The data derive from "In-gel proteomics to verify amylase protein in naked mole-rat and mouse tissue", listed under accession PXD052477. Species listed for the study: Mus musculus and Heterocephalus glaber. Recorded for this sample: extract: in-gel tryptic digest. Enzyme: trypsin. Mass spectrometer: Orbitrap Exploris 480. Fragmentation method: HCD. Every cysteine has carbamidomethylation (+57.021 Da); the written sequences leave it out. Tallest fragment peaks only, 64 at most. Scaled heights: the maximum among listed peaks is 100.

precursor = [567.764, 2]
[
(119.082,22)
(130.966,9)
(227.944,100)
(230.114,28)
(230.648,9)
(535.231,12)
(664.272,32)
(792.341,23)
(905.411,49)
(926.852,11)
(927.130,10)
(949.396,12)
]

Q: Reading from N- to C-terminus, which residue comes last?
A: R, arginine.

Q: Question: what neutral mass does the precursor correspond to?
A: By the relation M = (m/z − 1.00728) × 2, M is 1133.513 Da.

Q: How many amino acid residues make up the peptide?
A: Peptide length = 9 residues.

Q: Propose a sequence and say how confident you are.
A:
1) TQLQEACER: 99%

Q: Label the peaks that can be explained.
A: y7 (905.411), y5 (664.272), b2 (230.114), y6 (792.341), y4 (535.231)

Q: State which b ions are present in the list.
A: b2.